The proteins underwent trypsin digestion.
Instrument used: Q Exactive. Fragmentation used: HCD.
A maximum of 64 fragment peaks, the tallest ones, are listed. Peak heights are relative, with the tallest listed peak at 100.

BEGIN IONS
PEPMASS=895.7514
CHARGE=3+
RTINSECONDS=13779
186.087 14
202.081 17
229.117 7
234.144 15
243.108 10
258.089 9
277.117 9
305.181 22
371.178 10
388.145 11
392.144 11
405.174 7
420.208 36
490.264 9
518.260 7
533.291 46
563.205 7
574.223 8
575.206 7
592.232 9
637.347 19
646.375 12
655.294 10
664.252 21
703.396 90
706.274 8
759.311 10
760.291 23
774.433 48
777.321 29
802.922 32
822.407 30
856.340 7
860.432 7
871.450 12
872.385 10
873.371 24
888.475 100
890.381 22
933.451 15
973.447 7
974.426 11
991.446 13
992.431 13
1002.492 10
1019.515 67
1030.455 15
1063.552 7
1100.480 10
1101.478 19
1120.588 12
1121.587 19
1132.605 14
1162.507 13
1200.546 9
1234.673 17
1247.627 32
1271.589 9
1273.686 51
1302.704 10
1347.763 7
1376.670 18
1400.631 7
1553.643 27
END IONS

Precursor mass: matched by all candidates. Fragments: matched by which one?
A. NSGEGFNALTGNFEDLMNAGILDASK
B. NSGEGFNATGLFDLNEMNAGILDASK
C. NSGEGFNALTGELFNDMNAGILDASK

A, that is, NSGEGFNALTGNFEDLMNAGILDASK. b and y ions matched to peaks: 20 for A, 14 for B and 15 for C.

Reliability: 0.99
Matched peaks:
int NA: 186.087
b2: 202.081
int DL: 229.117
y2: 234.144
int NAG: 243.108
int FE: 277.117
y3: 305.181
b4: 388.145
int FED: 392.144
y4: 420.208
y5: 533.291
b6-H2O: 574.223
b6-NH3: 575.206
b6: 592.232
y6: 646.375
y7: 703.396
b7: 706.274
b8-NH3: 760.291
y8: 774.433
b8: 777.321
y9-NH3: 871.450
b9-H2O: 872.385
b9-NH3: 873.371
y9: 888.475
b10-NH3: 974.426
b10: 991.446
y10-NH3: 1002.492
y10: 1019.515
b11-H2O: 1030.455
y11: 1132.605
b12: 1162.507
y12: 1247.627
y13: 1376.670
b15: 1553.643